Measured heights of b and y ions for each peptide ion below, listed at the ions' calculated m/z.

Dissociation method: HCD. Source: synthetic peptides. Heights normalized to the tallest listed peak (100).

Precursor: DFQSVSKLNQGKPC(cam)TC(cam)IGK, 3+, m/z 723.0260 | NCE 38
productMz: 147.113 rel: 37 assignment: y1 | productMz: 159.113 rel: 25 assignment: y3++ | productMz: 204.134 rel: 47 assignment: y2 | productMz: 263.103 rel: 40 assignment: b2
productMz: 317.218 rel: 15 assignment: y3 | productMz: 391.161 rel: 18 assignment: b3 | productMz: 418.194 rel: 10 assignment: y7++ | productMz: 477.249 rel: 17 assignment: y4
productMz: 478.193 rel: 17 assignment: b4 | productMz: 578.297 rel: 25 assignment: y5 | productMz: 738.327 rel: 14 assignment: y6 | productMz: 835.380 rel: 100 assignment: y7
productMz: 1020.497 rel: 14 assignment: y9 | productMz: 1262.598 rel: 10 assignment: y11 | productMz: 1375.682 rel: 7 assignment: y12

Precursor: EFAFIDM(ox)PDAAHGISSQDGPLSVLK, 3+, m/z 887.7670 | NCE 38
productMz: 147.113 rel: 33 assignment: y1 | productMz: 260.197 rel: 51 assignment: y2 | productMz: 277.118 rel: 100 assignment: b2 | productMz: 348.155 rel: 70 assignment: b3
productMz: 359.265 rel: 16 assignment: y3 | productMz: 446.297 rel: 31 assignment: y4 | productMz: 495.224 rel: 8 assignment: b4 | productMz: 656.434 rel: 12 assignment: y6
productMz: 713.456 rel: 56 assignment: y7 | productMz: 719.388 rel: 17 assignment: y14++ | productMz: 828.483 rel: 11 assignment: y8 | productMz: 853.380 rel: 5 assignment: b16++
productMz: 896.465 rel: 14 assignment: y18++ | productMz: 956.541 rel: 4 assignment: y9 | productMz: 1043.573 rel: 12 assignment: y10 | productMz: 1130.605 rel: 29 assignment: y11
productMz: 1243.689 rel: 6 assignment: y12 | productMz: 1300.711 rel: 28 assignment: y13 | productMz: 1437.770 rel: 16 assignment: y14 | productMz: 1508.807 rel: 5 assignment: y15

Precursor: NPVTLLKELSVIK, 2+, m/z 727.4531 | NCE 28
productMz: 147.113 rel: 51 assignment: y1 | productMz: 212.103 rel: 37 assignment: b2 | productMz: 260.197 rel: 49 assignment: y2 | productMz: 311.171 rel: 73 assignment: b3
productMz: 359.265 rel: 12 assignment: y3 | productMz: 412.219 rel: 35 assignment: b4 | productMz: 446.297 rel: 27 assignment: y4 | productMz: 525.303 rel: 21 assignment: b5
productMz: 548.324 rel: 4 assignment: b10++ | productMz: 559.381 rel: 17 assignment: y5 | productMz: 572.371 rel: 12 assignment: y10++ | productMz: 597.858 rel: 7 assignment: b11++
productMz: 621.905 rel: 31 assignment: y11++ | productMz: 638.387 rel: 45 assignment: b6 | productMz: 670.432 rel: 94 assignment: y12++ | productMz: 688.424 rel: 40 assignment: y6
productMz: 766.482 rel: 4 assignment: b7 | productMz: 816.519 rel: 63 assignment: y7 | productMz: 895.525 rel: 16 assignment: b8 | productMz: 929.603 rel: 61 assignment: y8
productMz: 1008.609 rel: 16 assignment: b9 | productMz: 1042.687 rel: 44 assignment: y9 | productMz: 1095.641 rel: 16 assignment: b10 | productMz: 1143.735 rel: 100 assignment: y10
productMz: 1194.709 rel: 25 assignment: b11 | productMz: 1242.803 rel: 14 assignment: y11 | productMz: 1307.793 rel: 15 assignment: b12

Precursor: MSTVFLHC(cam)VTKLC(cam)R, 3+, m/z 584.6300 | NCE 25
productMz: 175.119 rel: 8 assignment: y1 | productMz: 219.080 rel: 20 assignment: b2 | productMz: 320.127 rel: 4 assignment: b3 | productMz: 419.196 rel: 3 assignment: b4
productMz: 448.234 rel: 3 assignment: y3 | productMz: 468.741 rel: 3 assignment: y7++ | productMz: 488.723 rel: 2 assignment: b8++ | productMz: 537.271 rel: 25 assignment: y8++
productMz: 576.329 rel: 14 assignment: y4 | productMz: 593.813 rel: 22 assignment: y9++ | productMz: 667.347 rel: 93 assignment: y10++ | productMz: 677.376 rel: 2 assignment: y5
productMz: 716.881 rel: 41 assignment: y11++ | productMz: 767.405 rel: 80 assignment: y12++ | productMz: 776.445 rel: 3 assignment: y6 | productMz: 810.921 rel: 100 assignment: y13++
productMz: 816.407 rel: 5 assignment: b7 | productMz: 936.475 rel: 6 assignment: y7 | productMz: 1073.534 rel: 3 assignment: y8

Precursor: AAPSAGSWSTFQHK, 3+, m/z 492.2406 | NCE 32
productMz: 143.081 rel: 52 assignment: b2 | productMz: 147.113 rel: 21 assignment: y1 | productMz: 284.172 rel: 66 assignment: y2 | productMz: 330.677 rel: 19 assignment: y5++
productMz: 374.193 rel: 29 assignment: y6++ | productMz: 412.230 rel: 21 assignment: y3 | productMz: 467.233 rel: 11 assignment: y7++ | productMz: 510.749 rel: 10 assignment: y8++
productMz: 539.259 rel: 32 assignment: y9++ | productMz: 559.299 rel: 58 assignment: y4 | productMz: 574.778 rel: 26 assignment: y10++ | productMz: 618.294 rel: 59 assignment: y11++
productMz: 660.346 rel: 71 assignment: y5 | productMz: 666.820 rel: 46 assignment: y12++ | productMz: 747.378 rel: 100 assignment: y6 | productMz: 933.458 rel: 29 assignment: y7
productMz: 1020.490 rel: 13 assignment: y8 | productMz: 1077.511 rel: 24 assignment: y9 | productMz: 1148.548 rel: 15 assignment: y10 | productMz: 1235.580 rel: 17 assignment: y11

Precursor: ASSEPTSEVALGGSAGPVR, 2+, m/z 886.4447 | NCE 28
productMz: 159.076 rel: 5 assignment: b2 | productMz: 175.119 rel: 6 assignment: y1 | productMz: 371.240 rel: 6 assignment: y3 | productMz: 375.151 rel: 10 assignment: b4
productMz: 428.262 rel: 18 assignment: y4 | productMz: 499.299 rel: 8 assignment: y5 | productMz: 573.251 rel: 5 assignment: b6 | productMz: 586.331 rel: 4 assignment: y6
productMz: 643.352 rel: 19 assignment: y7 | productMz: 699.373 rel: 56 assignment: y15++ | productMz: 700.374 rel: 100 assignment: y8 | productMz: 763.894 rel: 4 assignment: y16++
productMz: 789.326 rel: 9 assignment: b8 | productMz: 813.458 rel: 36 assignment: y9 | productMz: 884.495 rel: 62 assignment: y10 | productMz: 888.395 rel: 7 assignment: b9
productMz: 959.432 rel: 6 assignment: b10 | productMz: 983.563 rel: 30 assignment: y11 | productMz: 1112.606 rel: 17 assignment: y12 | productMz: 1199.638 rel: 15 assignment: y13
productMz: 1300.686 rel: 8 assignment: y14 | productMz: 1397.738 rel: 53 assignment: y15

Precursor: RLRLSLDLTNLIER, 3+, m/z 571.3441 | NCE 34
productMz: 175.119 rel: 41 assignment: y1 | productMz: 213.650 rel: 5 assignment: b3++ | productMz: 304.162 rel: 8 assignment: y2 | productMz: 313.708 rel: 3 assignment: b5++
productMz: 370.250 rel: 3 assignment: b6++ | productMz: 417.246 rel: 7 assignment: y3 | productMz: 427.764 rel: 100 assignment: b7++ | productMz: 484.306 rel: 5 assignment: b8++
productMz: 530.330 rel: 8 assignment: y4 | productMz: 534.830 rel: 5 assignment: b9++ | productMz: 591.851 rel: 27 assignment: b10++ | productMz: 644.373 rel: 13 assignment: y5
productMz: 648.393 rel: 22 assignment: b11++ | productMz: 704.935 rel: 10 assignment: b12++ | productMz: 745.420 rel: 17 assignment: y6 | productMz: 769.457 rel: 22 assignment: b13++
productMz: 778.462 rel: 7 assignment: y13++ | productMz: 858.504 rel: 30 assignment: y7 | productMz: 973.531 rel: 5 assignment: y8 | productMz: 1086.615 rel: 2 assignment: y9

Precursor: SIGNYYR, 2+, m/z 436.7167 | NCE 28
productMz: 175.119 rel: 3 assignment: y1 | productMz: 201.123 rel: 11 assignment: b2 | productMz: 258.145 rel: 1 assignment: b3 | productMz: 308.148 rel: 1 assignment: y4++
productMz: 338.182 rel: 2 assignment: y2 | productMz: 372.188 rel: 1 assignment: b4 | productMz: 393.201 rel: 1 assignment: y6++ | productMz: 501.246 rel: 4 assignment: y3
productMz: 535.251 rel: 1 assignment: b5 | productMz: 615.289 rel: 5 assignment: y4 | productMz: 672.310 rel: 100 assignment: y5 | productMz: 785.394 rel: 1 assignment: y6

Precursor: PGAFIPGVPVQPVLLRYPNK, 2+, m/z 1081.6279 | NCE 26
productMz: 155.081 rel: 2 assignment: b2 | productMz: 226.119 rel: 13 assignment: b3 | productMz: 358.208 rel: 7 assignment: y3 | productMz: 373.187 rel: 68 assignment: b4
productMz: 486.271 rel: 100 assignment: b5 | productMz: 521.272 rel: 3 assignment: y4 | productMz: 583.324 rel: 6 assignment: b6 | productMz: 640.345 rel: 3 assignment: b7
productMz: 677.373 rel: 6 assignment: y5 | productMz: 712.425 rel: 12 assignment: y12++ | productMz: 739.414 rel: 62 assignment: b8 | productMz: 790.457 rel: 3 assignment: y6
productMz: 838.996 rel: 66 assignment: y15++ | productMz: 895.538 rel: 10 assignment: y16++ | productMz: 903.541 rel: 3 assignment: y7 | productMz: 935.535 rel: 3 assignment: b10
productMz: 1063.594 rel: 13 assignment: b11 | productMz: 1099.662 rel: 16 assignment: y9 | productMz: 1227.721 rel: 2 assignment: y10 | productMz: 1423.842 rel: 57 assignment: y12
productMz: 1579.932 rel: 2 assignment: y14 | productMz: 1676.985 rel: 47 assignment: y15

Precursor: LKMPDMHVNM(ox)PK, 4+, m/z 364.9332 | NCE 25
productMz: 147.113 rel: 32 assignment: y1 | productMz: 187.117 rel: 2 assignment: b3++ | productMz: 242.186 rel: 20 assignment: b2 | productMz: 244.166 rel: 21 assignment: y2
productMz: 371.189 rel: 16 assignment: y6++ | productMz: 373.227 rel: 9 assignment: b3 | productMz: 391.201 rel: 5 assignment: y3 | productMz: 427.207 rel: 21 assignment: b7++
productMz: 436.710 rel: 44 assignment: y7++ | productMz: 448.547 rel: 55 assignment: y11+++ | productMz: 494.223 rel: 20 assignment: y8++ | productMz: 505.244 rel: 19 assignment: y4
productMz: 533.762 rel: 16 assignment: b9++ | productMz: 542.749 rel: 100 assignment: y9++ | productMz: 604.312 rel: 23 assignment: y5 | productMz: 608.270 rel: 25 assignment: y10++
productMz: 741.371 rel: 10 assignment: y6 | productMz: 987.439 rel: 2 assignment: y8

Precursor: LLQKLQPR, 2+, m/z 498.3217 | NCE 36
productMz: 175.119 rel: 24 assignment: y1 | productMz: 227.175 rel: 15 assignment: b2 | productMz: 257.161 rel: 2 assignment: y4++ | productMz: 272.172 rel: 43 assignment: y2
productMz: 321.208 rel: 9 assignment: y5++ | productMz: 355.234 rel: 3 assignment: b3 | productMz: 400.230 rel: 28 assignment: y3 | productMz: 441.780 rel: 14 assignment: y7++
productMz: 513.314 rel: 80 assignment: y4 | productMz: 641.409 rel: 99 assignment: y5 | productMz: 769.468 rel: 100 assignment: y6 | productMz: 882.552 rel: 14 assignment: y7

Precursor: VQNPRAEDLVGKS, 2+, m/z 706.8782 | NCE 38
productMz: 106.050 rel: 1 assignment: y1 | productMz: 228.134 rel: 15 assignment: b2 | productMz: 234.145 rel: 17 assignment: y2 | productMz: 291.166 rel: 23 assignment: y3
productMz: 342.177 rel: 4 assignment: b3 | productMz: 390.235 rel: 4 assignment: y4 | productMz: 439.230 rel: 1 assignment: b4 | productMz: 455.723 rel: 5 assignment: b8++
productMz: 503.319 rel: 2 assignment: y5 | productMz: 512.265 rel: 1 assignment: b9++ | productMz: 536.293 rel: 1 assignment: y10++ | productMz: 593.315 rel: 1 assignment: y11++
productMz: 595.331 rel: 4 assignment: b5 | productMz: 654.357 rel: 1 assignment: b12++ | productMz: 657.344 rel: 1 assignment: y12++ | productMz: 795.411 rel: 5 assignment: b7
productMz: 910.438 rel: 100 assignment: b8 | productMz: 974.527 rel: 1 assignment: y9 | productMz: 1023.522 rel: 43 assignment: b9 | productMz: 1071.579 rel: 4 assignment: y10
productMz: 1122.590 rel: 24 assignment: b10 | productMz: 1179.612 rel: 17 assignment: b11 | productMz: 1185.622 rel: 4 assignment: y11 | productMz: 1313.681 rel: 1 assignment: y12

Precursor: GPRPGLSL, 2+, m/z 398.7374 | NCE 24
productMz: 132.102 rel: 50 assignment: y1 | productMz: 155.081 rel: 4 assignment: b2 | productMz: 219.134 rel: 68 assignment: y2 | productMz: 289.674 rel: 5 assignment: b6++
productMz: 311.183 rel: 15 assignment: b3 | productMz: 332.218 rel: 1 assignment: y3 | productMz: 333.190 rel: 43 assignment: b7++ | productMz: 370.227 rel: 2 assignment: y7++
productMz: 408.235 rel: 1 assignment: b4 | productMz: 465.257 rel: 6 assignment: b5 | productMz: 486.292 rel: 10 assignment: y5 | productMz: 578.341 rel: 100 assignment: b6
productMz: 642.393 rel: 3 assignment: y6 | productMz: 665.373 rel: 74 assignment: b7

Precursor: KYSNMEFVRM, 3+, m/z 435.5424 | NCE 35
productMz: 150.058 rel: 14 assignment: y1 | productMz: 203.118 rel: 1 assignment: y3++ | productMz: 276.652 rel: 6 assignment: y4++ | productMz: 292.166 rel: 4 assignment: b2
productMz: 306.159 rel: 23 assignment: y2 | productMz: 379.198 rel: 4 assignment: b3 | productMz: 405.228 rel: 45 assignment: y3 | productMz: 493.241 rel: 21 assignment: b4
productMz: 552.296 rel: 100 assignment: y4 | productMz: 624.281 rel: 12 assignment: b5 | productMz: 681.339 rel: 25 assignment: y5 | productMz: 753.324 rel: 2 assignment: b6
productMz: 812.379 rel: 1 assignment: y6